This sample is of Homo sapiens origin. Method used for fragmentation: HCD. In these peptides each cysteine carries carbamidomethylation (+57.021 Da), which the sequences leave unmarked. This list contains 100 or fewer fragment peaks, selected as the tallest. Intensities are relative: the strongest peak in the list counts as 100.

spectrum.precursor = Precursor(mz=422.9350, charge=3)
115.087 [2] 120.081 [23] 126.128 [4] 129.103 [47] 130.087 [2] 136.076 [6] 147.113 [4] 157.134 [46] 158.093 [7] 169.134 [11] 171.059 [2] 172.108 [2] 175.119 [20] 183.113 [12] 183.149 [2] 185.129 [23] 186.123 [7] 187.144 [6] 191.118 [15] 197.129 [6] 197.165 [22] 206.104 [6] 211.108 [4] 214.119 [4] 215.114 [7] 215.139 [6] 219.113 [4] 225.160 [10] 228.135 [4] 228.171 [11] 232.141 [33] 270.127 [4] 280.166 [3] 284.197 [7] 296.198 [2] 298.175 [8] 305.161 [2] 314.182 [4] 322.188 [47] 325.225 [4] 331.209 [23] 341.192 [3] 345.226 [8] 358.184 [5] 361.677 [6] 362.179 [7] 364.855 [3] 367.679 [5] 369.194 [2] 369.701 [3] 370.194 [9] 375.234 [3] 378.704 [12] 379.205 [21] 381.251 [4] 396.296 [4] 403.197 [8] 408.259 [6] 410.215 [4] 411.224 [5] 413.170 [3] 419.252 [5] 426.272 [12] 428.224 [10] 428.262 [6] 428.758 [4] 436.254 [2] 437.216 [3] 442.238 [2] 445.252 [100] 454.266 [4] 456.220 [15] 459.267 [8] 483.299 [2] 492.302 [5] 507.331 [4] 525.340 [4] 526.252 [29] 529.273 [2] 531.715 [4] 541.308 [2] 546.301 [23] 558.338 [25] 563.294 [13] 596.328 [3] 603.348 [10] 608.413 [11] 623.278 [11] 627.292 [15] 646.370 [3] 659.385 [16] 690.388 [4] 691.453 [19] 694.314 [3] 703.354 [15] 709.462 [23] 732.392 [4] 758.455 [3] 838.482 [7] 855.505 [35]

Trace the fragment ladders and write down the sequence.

In neutral form, the 3+ precursor at m/z 422.9350 has a mass of 1265.783 Da.

y series | from C-terminus | start H2O + H+ (19.018):
y1 175.119: +156.101 = R
y2 232.141: +57.022 = G
y3 331.209: +99.068 = V
y4 445.252: +114.043 = N
y5 558.338: +113.086 = L/I
y6 659.385: +101.047 = T
y7 758.455: +99.070 = V
y8 855.505: +97.050 = P
MH+ minus the last y ion: 411.29 = a stretch that the mass alone does not identify

The b ladder begins at 1.007 (a proton) and is read from the N-terminus:
b2 185.129: +184.122 = a gap consistent with A + L/I
b3 284.197: +99.068 = V
b? 608.413: +324.216 = a stretch that the mass alone does not identify
b? 709.462: +101.049 = T

Joining the ladders at b 284.197 and y 855.505: 128.10 = K

Putting the steps together: <184.122>VKPVTLNVGR. This is not a full sequence. Any L could be I.

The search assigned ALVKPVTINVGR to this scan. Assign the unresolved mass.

184.122 Da is AL, whose residues add up to 184.121.
Its calculated mass is 1265.782 Da, and the precursor gives 1265.783.

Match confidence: 0.99
Ions assigned: a2 (157.134); y1-NH3 (158.093); internal-PV-CO (169.134); y1 (175.119); b2 (185.129); internal-NV-CO (186.123); internal-TI-CO (187.144); internal-PV (197.129); internal-NV (214.119); y2-NH3 (215.114); internal-TI (215.139); internal-IN (228.135); internal-VK (228.171); y2 (232.141); internal-PVT-H2O (280.166); b3 (284.197); b6-NH3²⁺ (296.198); internal-PVT (298.175); y3-NH3 (314.182); internal-VKP (325.225); y3 (331.209); y8-H2O²⁺ (419.252); internal-KPVT (426.272); y4-NH3 (428.224); y4 (445.252); y9-H2O²⁺ (483.299); y9²⁺ (492.302); y5-NH3 (541.308); y5 (558.338); b6 (608.413); y6 (659.385); b7-H2O (691.453); b7 (709.462); y7 (758.455); y8-NH3 (838.482); y8 (855.505)